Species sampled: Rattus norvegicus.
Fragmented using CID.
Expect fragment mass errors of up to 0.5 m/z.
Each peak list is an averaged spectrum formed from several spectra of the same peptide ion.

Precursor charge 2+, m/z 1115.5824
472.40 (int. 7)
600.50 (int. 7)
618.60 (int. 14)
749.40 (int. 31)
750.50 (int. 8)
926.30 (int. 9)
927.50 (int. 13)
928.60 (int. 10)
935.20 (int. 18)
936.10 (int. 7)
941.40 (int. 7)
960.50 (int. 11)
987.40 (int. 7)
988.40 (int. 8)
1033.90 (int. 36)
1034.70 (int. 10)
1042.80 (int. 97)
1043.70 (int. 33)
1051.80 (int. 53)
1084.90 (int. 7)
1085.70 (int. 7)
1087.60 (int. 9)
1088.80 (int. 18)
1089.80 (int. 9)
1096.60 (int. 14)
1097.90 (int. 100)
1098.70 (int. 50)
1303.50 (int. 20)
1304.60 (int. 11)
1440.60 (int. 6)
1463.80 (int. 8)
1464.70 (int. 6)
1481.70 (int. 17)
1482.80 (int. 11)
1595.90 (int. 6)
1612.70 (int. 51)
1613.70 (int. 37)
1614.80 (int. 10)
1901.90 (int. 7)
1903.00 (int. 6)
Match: GRDKYEPAAVSEHGDKKSKK
Confidence: fairly confident
Next best: none
Calculated mass: 2229.1502 Da; Bond coverage: 9 of 19; Order not fixed by the main ion series: G1-D3, K4-E6, P7-A9, S11-E12, G14-D15, S18-K19
Peaks accounted for: {"472.40": "y4-H2O", "600.50": "y5-H2O", "618.60": "y5", "749.40": "b6", "750.50": "b6 M+1", "927.50": "y8", "935.20": "b17++", "960.50": "a9", "988.40": "b9", "1042.80": "b19++", "1087.60": "b10", "1303.50": "b12", "1304.60": "b12 M+1", "1440.60": "b13", "1463.80": "y14-H2O", "1481.70": "y14", "1482.80": "y14 M+1", "1595.90": "b15-NH3", "1612.70": "b15", "1613.70": "b15 M+1", "1901.90": "y17", "1903.00": "y17 M+1"}